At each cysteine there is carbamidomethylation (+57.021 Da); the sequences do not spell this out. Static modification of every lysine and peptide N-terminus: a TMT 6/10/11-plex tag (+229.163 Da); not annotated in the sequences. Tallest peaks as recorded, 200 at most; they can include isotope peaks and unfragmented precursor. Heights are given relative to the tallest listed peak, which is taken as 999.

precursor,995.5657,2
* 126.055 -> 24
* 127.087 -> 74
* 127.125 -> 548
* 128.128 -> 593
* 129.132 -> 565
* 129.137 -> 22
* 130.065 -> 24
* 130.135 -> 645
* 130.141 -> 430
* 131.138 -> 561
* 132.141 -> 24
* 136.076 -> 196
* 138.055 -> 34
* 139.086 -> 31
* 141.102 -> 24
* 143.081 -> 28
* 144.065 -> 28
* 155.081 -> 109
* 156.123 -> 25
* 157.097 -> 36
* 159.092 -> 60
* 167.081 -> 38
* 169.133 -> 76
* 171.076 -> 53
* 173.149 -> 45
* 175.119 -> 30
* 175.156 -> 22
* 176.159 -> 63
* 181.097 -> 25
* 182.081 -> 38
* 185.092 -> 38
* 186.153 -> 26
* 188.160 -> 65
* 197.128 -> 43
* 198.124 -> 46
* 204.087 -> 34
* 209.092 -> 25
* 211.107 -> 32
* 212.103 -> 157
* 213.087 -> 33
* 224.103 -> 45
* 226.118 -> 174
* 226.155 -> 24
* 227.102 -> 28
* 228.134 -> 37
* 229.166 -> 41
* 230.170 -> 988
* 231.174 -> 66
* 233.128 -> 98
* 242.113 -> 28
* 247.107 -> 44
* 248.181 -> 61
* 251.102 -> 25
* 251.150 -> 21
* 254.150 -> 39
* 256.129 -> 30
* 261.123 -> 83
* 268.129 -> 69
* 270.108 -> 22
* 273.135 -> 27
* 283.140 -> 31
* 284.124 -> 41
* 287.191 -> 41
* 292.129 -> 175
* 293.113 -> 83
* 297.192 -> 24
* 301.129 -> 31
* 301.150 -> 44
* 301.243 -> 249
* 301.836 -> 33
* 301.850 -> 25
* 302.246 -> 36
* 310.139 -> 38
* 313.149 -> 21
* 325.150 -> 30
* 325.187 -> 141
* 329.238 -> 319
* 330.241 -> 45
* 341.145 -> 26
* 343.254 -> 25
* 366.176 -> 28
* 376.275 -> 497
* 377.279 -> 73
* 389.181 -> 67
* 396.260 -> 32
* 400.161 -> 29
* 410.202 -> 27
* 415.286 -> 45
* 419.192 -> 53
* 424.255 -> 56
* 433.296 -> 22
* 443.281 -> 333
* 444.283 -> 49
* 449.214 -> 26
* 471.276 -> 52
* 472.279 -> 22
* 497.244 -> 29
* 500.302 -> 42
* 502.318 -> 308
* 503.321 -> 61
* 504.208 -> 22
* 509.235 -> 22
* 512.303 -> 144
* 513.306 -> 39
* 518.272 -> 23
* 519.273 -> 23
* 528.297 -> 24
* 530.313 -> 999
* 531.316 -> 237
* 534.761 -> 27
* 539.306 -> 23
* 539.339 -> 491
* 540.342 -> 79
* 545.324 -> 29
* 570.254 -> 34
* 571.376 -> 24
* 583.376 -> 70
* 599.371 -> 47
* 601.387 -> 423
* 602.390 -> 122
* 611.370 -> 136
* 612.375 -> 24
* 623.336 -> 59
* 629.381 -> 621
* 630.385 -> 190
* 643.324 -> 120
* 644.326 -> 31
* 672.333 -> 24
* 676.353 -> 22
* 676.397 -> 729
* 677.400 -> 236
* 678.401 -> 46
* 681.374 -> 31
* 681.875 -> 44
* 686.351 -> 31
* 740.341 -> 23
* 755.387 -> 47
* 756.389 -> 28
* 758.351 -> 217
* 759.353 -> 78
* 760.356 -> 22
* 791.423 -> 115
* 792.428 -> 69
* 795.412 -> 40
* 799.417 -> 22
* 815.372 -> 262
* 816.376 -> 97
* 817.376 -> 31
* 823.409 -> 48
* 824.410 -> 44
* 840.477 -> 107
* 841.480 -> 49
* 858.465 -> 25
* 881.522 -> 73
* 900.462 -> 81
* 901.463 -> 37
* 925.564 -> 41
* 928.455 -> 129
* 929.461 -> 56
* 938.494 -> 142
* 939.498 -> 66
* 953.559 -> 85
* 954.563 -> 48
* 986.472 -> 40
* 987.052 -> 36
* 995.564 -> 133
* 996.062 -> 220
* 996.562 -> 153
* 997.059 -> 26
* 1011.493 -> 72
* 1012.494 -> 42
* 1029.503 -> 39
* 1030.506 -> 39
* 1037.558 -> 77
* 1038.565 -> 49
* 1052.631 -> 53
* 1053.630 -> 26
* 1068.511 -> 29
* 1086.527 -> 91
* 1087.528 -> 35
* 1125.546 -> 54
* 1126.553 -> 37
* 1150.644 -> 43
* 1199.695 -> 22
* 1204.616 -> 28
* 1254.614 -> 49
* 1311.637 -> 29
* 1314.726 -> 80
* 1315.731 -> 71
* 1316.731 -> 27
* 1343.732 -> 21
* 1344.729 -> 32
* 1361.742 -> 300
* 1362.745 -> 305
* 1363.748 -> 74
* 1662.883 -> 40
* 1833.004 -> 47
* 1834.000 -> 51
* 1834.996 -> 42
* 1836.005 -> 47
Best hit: VNSVPNIVFDHYK, 0.99
Monoisotopic mass: 1989.1089 Da
Mass error: +4.0 ppm
Matched intensity: 72%
Bonds covered: 11 of 12
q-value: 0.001
Precursor neutral mass: 1989.117 Da
Stretches of unproven order: P5-N6
Peaks accounted for:
- 530.313: b3
- 230.170: whole tag
- 676.397: y3
- 130.135: tag reporter
- 629.381: b4
- 128.128: tag reporter
- 129.132: tag reporter
- 131.138: tag reporter
- 127.125: tag reporter
- 376.275: y1
- 539.339: y2
- 130.141: tag reporter
- 601.387: a4
- 443.281: b2
- 329.238: b1
- 502.318: a3
- 1362.745: y9 isotope
- 1361.742: y9
- 301.243: a1
- 531.316: b3 isotope
- 677.400: y3 isotope
- 996.062: p^2 isotope
- 136.076: immonium Y
- 630.385: b4 isotope
- 212.103: PN internal
- 996.562: p^2 2nd isotope
- 512.303: b3-18
- 938.494: y5
- 325.187: PNI internal
- 611.370: b4-18
- 995.564: p^2
- 602.390: a4 isotope
- 791.423: y4
- 840.477: b6
- 953.559: b7
- 1314.726: b10
- 540.342: y2 isotope
- 1037.558: y6
- 169.133: VP-28 internal
- 1363.748: y9 2nd isotope
- 377.279: y1 isotope
- 1315.731: b10 isotope
- 792.428: y4 isotope
- 231.174: whole tag isotope
- 939.498: y5 isotope
- 503.321: a3 isotope
- 424.255: VPNI internal
- 1052.631: b8
- 444.283: b2 isotope
- 1038.565: y6 isotope
- 841.480: b6 isotope
- 954.563: b7 isotope
- 678.401: y3 2nd isotope
- 415.286: a2
- 330.241: b1 isotope
- 681.875: y9^2 isotope
- 301.150: NSV internal
- 1150.644: y7
- 197.128: VP internal
- 925.564: a7
- 513.306: b3-18 isotope
- 228.134: NI internal
- 987.052: p-17^2
- 302.246: a1 isotope
- 1344.729: y9-18 isotope
- 686.351: PNIVFD internal
- 301.129: HY internal
- 283.140: NSV-18 internal
- 681.374: y9^2
- 400.161: FDH internal
- 1316.731: b10 2nd isotope
- 273.135: HY-28 internal
- 997.059: p^2 3rd isotope
- 1053.630: b8 isotope
- 612.375: b4-18 isotope
- 132.141: tag reporter isotope
- 1199.695: b9
- 799.417: b12-17^2
- 129.137: tag reporter
- 1343.732: y9-18

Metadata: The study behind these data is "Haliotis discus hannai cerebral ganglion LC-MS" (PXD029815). Sampled organism(s): Haliotis discus hannai. Sample conditions: run type: fraction series; material: cerebral ganglion; time of day: 00:00 (group D) and 12:00 (group L) mixed in TMT set. Digestion was done with trypsin. Acquisition details: instrument LTQ FT, fragmentation HCD.